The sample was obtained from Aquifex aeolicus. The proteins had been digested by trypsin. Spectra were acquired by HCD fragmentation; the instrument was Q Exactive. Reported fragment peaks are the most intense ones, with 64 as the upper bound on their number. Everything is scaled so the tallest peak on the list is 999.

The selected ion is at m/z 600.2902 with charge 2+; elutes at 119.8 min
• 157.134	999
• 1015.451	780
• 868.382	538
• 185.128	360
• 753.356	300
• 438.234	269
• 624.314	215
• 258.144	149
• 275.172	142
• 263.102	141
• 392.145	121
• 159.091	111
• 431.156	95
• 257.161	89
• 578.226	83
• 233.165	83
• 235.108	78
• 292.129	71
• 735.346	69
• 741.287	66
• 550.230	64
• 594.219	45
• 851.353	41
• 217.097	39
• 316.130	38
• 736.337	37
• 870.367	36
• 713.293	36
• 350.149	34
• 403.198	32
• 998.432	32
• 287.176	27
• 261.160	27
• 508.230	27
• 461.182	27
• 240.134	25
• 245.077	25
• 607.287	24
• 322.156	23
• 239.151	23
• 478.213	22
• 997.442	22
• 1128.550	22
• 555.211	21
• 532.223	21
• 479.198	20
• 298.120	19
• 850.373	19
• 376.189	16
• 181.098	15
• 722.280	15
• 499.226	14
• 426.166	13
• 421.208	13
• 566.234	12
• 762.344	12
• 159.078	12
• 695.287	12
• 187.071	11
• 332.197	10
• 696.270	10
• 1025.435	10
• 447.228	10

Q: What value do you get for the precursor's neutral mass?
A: Neutral mass = 2 × (m/z − 1.00728) = 1198.566 Da.

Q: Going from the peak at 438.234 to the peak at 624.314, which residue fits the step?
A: Gap: 186.080 | Match: tryptophan (W) | Residue mass: 186.079

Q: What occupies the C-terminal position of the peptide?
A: Lysine (K)

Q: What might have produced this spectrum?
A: ALFDEWYQK
Match confidence: 99%

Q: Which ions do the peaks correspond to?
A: 157.13 (a2) | 1015.45 (y7) | 868.38 (y6) | 185.13 (b2) | 753.36 (y5) | 438.23 (y3) | 624.31 (y4) | 258.14 (y2-NH3) | 275.17 (y2) | 263.10 (int. FD) | 392.15 (int. FDE) | 159.09 (Imm-W) | 431.16 (int. DEW) | 257.16 (y2-H2O) | 578.23 (int. FDEW) | 233.17 (int. LF-CO) | 235.11 (int. FD-CO) | 292.13 (int. YQ) | 735.35 (y5-H2O) | 594.22 (int. DEWY) | 851.35 (y6-NH3) | 316.13 (int. EW) | 736.34 (y5-NH3) | 350.15 (int. WY) | 998.43 (y7-NH3) | 261.16 (int. LF) | 508.23 (y7++) | 245.08 (int. DE) | 607.29 (y4-NH3) | 322.16 (int. WY-CO) | 997.44 (y7-H2O) | 298.12 (int. EW-H2O) | 850.37 (y6-H2O) | 376.19 (int. LFD) | 499.23 (y7-H2O++) | 421.21 (y3-NH3) | 762.34 (b6) | 332.20 (b3) | 447.23 (b4)

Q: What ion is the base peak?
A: The ion observed at m/z 157.134 is a2. It represents the first 2 residues (AL), charge 1+, minus CO.

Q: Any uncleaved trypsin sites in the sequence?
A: There are none.